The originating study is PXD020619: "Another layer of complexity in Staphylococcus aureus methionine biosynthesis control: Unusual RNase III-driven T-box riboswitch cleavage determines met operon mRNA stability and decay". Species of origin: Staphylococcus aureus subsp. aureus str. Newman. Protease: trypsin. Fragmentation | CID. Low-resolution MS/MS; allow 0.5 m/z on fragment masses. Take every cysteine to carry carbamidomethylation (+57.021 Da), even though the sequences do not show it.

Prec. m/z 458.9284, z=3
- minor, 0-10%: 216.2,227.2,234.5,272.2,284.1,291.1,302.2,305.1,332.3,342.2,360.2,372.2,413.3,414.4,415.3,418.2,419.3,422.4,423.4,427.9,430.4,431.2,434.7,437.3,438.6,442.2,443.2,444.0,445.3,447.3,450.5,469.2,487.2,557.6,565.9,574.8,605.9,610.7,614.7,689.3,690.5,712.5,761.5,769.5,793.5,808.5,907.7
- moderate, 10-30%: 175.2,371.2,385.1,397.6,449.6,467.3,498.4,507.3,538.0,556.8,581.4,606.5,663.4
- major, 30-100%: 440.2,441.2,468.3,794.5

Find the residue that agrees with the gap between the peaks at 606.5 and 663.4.
Observed difference: 56.9. Matching residue: glycine (G). Residue mass: 57.0.

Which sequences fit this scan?
#1 K[Label:13C(6)15N(2)]GDVVVGMLPWR[Label:13C(6)15N(4)] (firm)

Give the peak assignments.
mz,ion
371.2,y2
468.3,y3
581.4,y4
712.5,y5
769.5,y6
385.1,y6++
434.7,y7++
507.3,b5
606.5,b6
663.4,b7
332.3,b7++
794.5,b8
397.6,b8++
907.7,b9
469.2,y3 iso1

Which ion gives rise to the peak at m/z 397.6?
The peak at m/z 397.6 comes from b8++, that is, the first 8 residues (KGDVVVGM), charge 2+.

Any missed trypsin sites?
There are none.

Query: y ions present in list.
y2, y3, y4, y5, y6 and y7.